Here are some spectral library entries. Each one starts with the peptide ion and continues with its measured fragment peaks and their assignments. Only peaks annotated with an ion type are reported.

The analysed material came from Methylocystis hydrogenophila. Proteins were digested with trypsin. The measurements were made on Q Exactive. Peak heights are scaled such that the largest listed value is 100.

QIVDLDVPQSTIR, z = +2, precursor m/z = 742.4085
mz:169.133 ab:4 (internal VP-28)
mz:175.119 ab:15 (y1)
mz:197.129 ab:21 (internal VP)
mz:214.155 ab:67 (a2)
mz:215.103 ab:14 (internal VD)
mz:224.139 ab:17 (b2-18)
mz:225.123 ab:5 (b2-17)
mz:226.118 ab:4 (internal PQ)
mz:229.118 ab:5 (internal DL)
mz:242.150 ab:34 (b2)
mz:288.203 ab:4 (y2)
mz:323.209 ab:9 (b3-18)
mz:324.191 ab:9 (b3-17)
mz:328.187 ab:6 (internal IVD)
mz:341.218 ab:8 (b3)
mz:344.145 ab:12 (internal DLD)
mz:438.236 ab:13 (b4-18)
mz:439.219 ab:24 (b4-17)
mz:443.213 ab:9 (internal VDLD)
mz:456.247 ab:7 (b4)
mz:552.306 ab:6 (b5-17)
mz:666.347 ab:11 (b6-18)
mz:667.335 ab:6 (b6-17)
mz:684.362 ab:10 (b6)
mz:701.394 ab:100 (y6)
mz:733.407 ab:35 (precursor-18^2+)
mz:765.414 ab:4 (b7-18)
mz:800.463 ab:41 (y7)
mz:915.488 ab:49 (y8)
mz:1010.558 ab:5 (y9-18)
mz:1028.570 ab:24 (y9)
mz:1143.600 ab:46 (y10)
mz:1242.669 ab:58 (y11)
Assignment confidence: 99%

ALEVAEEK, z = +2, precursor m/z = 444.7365
mz:72.082 ab:7 (imm V)
mz:84.045 ab:3 (imm E-18)
mz:84.081 ab:4 (imm K-17)
mz:86.097 ab:69 (imm L/I)
mz:102.055 ab:6 (imm E)
mz:129.102 ab:8 (y1-18)
mz:130.086 ab:3 (y1-17)
mz:143.118 ab:1 (internal VA-28)
mz:147.113 ab:6 (y1)
mz:157.134 ab:100 (a2)
mz:171.113 ab:2 (internal VA)
mz:185.129 ab:37 (b2)
mz:201.087 ab:6 (internal AE)
mz:201.123 ab:2 (internal EV-28)
mz:215.139 ab:6 (internal LE-28)
mz:229.119 ab:2 (internal EV)
mz:243.134 ab:5 (internal LE)
mz:258.145 ab:7 (y2-18)
mz:259.091 ab:2 (internal EE)
mz:276.155 ab:15 (y2)
mz:282.144 ab:4 (internal EVA-18)
mz:300.155 ab:3 (internal EVA)
mz:314.171 ab:5 (b3)
mz:330.130 ab:4 (internal AEE)
mz:387.187 ab:7 (y3-18)
mz:405.196 ab:5 (y3)
mz:429.198 ab:3 (internal EVAE)
mz:476.235 ab:20 (y4)
mz:575.303 ab:21 (y5)
mz:686.336 ab:9 (y6-18)
mz:704.346 ab:45 (y6)
mz:817.434 ab:2 (y7)
Assignment confidence: 99%

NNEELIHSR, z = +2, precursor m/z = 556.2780
mz:84.045 ab:12 (imm E-18)
mz:86.097 ab:52 (imm L/I)
mz:87.056 ab:45 (a1)
mz:102.056 ab:25 (imm E)
mz:110.072 ab:66 (imm H)
mz:175.119 ab:48 (y1)
mz:212.067 ab:36 (b2-17)
mz:229.093 ab:63 (b2)
mz:251.149 ab:11 (internal IH)
mz:262.151 ab:54 (y2)
mz:341.110 ab:28 (b3-17)
mz:358.136 ab:33 (b3)
mz:373.136 ab:10 (internal NEE)
mz:399.210 ab:93 (y3)
mz:433.231 ab:11 (y7-18^2+)
mz:442.236 ab:11 (y7^2+)
mz:470.150 ab:19 (b4-17)
mz:487.176 ab:11 (b4)
mz:499.257 ab:19 (y8^2+)
mz:512.294 ab:73 (y4)
mz:547.278 ab:21 (precursor-18^2+)
mz:547.762 ab:49 (precursor-17^2+)
mz:625.378 ab:76 (y5)
mz:754.421 ab:100 (y6)
mz:883.464 ab:68 (y7)
Assignment confidence: 99%